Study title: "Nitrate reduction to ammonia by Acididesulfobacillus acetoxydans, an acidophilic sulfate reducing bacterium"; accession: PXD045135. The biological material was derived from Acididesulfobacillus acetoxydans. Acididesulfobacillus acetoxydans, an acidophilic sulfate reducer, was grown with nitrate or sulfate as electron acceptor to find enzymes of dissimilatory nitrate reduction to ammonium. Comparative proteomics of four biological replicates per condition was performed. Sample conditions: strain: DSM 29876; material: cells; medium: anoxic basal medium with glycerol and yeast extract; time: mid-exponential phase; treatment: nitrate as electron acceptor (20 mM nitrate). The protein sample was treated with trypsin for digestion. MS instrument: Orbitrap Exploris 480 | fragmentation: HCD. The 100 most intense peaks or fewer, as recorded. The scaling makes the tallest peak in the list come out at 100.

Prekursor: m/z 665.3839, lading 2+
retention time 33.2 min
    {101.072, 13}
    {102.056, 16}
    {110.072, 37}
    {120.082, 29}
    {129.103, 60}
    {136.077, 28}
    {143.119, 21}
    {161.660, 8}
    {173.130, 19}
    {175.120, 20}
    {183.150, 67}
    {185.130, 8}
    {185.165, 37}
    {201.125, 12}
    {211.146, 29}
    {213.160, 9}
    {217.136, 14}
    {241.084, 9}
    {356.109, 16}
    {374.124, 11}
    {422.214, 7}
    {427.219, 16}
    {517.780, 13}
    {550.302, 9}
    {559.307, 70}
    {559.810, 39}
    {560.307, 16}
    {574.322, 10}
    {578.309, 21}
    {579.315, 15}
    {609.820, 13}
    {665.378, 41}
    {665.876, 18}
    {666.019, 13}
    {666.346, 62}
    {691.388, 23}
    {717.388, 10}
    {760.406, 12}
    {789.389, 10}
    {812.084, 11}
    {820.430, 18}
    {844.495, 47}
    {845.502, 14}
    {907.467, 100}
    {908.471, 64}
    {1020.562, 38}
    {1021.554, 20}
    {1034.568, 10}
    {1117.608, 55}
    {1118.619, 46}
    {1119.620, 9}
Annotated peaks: 102.056 immonium E, 120.082 immonium F, 173.130 LS-28 internal, 175.120 y1, 183.150 PL-28 internal, 185.165 a2, 201.125 LS internal, 211.146 PL internal, 213.160 b2, 427.219 PLSE internal, 550.302 y10-18^2+, 559.307 y10^2+, 559.810 y10^2+ isotope, 560.307 y10^2+ 2nd isotope, 578.309 y5, 579.315 y5 isotope, 691.388 y6, 820.430 y7, 907.467 y8, 908.471 y8 isotope, 1020.562 y9, 1117.608 y10, 1118.619 y10 isotope, 1119.620 y10 2nd isotope
First choice: IVPLSEINAAFR, 99%
Calculated mass: 1328.7452 Da
Explained intensity: 59%
Backbone bonds with an ion: 7 of 11